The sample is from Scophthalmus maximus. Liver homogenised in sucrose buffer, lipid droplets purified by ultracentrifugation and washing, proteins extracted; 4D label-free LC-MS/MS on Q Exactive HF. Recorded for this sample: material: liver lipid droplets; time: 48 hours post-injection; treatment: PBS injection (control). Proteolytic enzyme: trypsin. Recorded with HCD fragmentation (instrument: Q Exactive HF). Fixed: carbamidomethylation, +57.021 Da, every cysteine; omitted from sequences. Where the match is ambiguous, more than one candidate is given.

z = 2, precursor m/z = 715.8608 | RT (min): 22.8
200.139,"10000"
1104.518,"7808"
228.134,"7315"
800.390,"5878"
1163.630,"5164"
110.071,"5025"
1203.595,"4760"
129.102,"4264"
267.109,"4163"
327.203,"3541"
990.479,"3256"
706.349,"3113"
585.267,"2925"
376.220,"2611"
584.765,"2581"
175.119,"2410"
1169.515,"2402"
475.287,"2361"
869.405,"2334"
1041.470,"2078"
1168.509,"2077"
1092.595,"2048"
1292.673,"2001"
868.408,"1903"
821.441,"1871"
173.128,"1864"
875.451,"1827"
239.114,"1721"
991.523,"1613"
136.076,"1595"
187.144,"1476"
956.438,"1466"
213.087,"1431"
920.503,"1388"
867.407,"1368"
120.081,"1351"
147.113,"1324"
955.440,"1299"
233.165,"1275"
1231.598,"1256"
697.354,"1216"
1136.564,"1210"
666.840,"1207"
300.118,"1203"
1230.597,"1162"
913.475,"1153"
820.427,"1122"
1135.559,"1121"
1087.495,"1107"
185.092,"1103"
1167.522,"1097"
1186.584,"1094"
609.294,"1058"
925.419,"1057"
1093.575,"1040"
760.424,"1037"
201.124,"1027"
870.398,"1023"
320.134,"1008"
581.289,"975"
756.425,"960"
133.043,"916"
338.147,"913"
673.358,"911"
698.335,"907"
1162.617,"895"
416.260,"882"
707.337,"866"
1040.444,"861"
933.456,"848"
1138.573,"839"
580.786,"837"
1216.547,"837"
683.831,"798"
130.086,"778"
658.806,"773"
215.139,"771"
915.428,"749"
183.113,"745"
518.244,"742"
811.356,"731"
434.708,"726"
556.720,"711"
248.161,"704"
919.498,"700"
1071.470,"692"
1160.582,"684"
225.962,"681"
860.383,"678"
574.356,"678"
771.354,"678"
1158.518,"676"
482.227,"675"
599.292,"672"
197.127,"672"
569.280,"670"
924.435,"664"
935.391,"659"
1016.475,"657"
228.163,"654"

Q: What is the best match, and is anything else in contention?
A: NLVNDDDAVVGATK (99%)

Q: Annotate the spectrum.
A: {"129.102": "y1-H2O", "130.086": "y1-NH3", "147.113": "y1", "200.139": "a2", "228.134": "b2", "248.161": "y2", "327.203": "b3", "376.220": "y4", "475.287": "y5", "574.356": "y6", "707.337": "prec-NH3(2+)", "760.424": "y8", "875.451": "y9", "956.438": "b9", "990.479": "y10", "1087.495": "y11-NH3", "1104.518": "y11", "1203.595": "y12"}

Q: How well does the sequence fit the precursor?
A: From the calculated m/z, 715.8597, an error of +1.5 ppm follows.

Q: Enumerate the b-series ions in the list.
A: b2, b3 and b9.

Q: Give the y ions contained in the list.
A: y1, y2, y4, y5, y6, y8, y9, y10, y11 and y12.

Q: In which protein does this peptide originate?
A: Ubiquitin-protein ligase E3A (LOC118299429, A0A2U9AVZ9), residues 381 to 394; number of other genes with the same peptide: 2.